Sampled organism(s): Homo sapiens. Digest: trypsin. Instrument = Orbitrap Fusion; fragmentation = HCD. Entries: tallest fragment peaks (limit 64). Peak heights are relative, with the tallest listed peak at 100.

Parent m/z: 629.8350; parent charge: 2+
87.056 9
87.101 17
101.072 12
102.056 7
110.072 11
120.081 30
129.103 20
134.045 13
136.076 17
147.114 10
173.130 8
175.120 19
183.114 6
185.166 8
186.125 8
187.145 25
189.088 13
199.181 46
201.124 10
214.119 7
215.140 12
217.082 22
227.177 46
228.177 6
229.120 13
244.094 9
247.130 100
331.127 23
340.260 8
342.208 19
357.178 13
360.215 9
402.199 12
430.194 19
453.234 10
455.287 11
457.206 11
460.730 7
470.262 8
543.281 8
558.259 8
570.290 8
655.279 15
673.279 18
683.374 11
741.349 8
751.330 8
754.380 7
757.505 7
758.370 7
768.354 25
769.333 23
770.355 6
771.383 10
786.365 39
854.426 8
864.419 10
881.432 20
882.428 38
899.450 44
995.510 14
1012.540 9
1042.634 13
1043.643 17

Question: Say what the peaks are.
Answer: {"134.045": "y1", "247.130": "y2", "360.215": "y3", "217.082": "b2", "331.127": "b3", "430.194": "b4", "558.259": "b5", "673.279": "b6", "786.365": "b7", "899.450": "b8", "1012.540": "b9", "229.120": "y2-H2O", "342.208": "y3-H2O", "455.287": "y4-H2O", "655.279": "b6-H2O", "768.354": "b7-H2O", "769.333": "b7-NH3", "881.432": "b8-H2O", "882.428": "b8-NH3", "995.510": "b9-NH3", "189.088": "a2", "402.199": "a4", "758.370": "a7", "186.125": "internal NV-CO", "199.181": "internal LL-CO", "214.119": "internal NV", "227.177": "internal LL", "244.094": "internal EN", "340.260": "internal LLL", "357.178": "internal QDL", "457.206": "internal NVQD", "470.262": "internal QDLL", "87.056": "imm N", "101.072": "imm Q", "102.056": "imm E"}

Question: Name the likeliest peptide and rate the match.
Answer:
1. SENVQDLLLLD: 0.99

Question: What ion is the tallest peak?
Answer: The peak at m/z 247.130 comes from y2, that is, the last 2 residues (LD), charge 1+.

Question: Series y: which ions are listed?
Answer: y1, y2 and y3.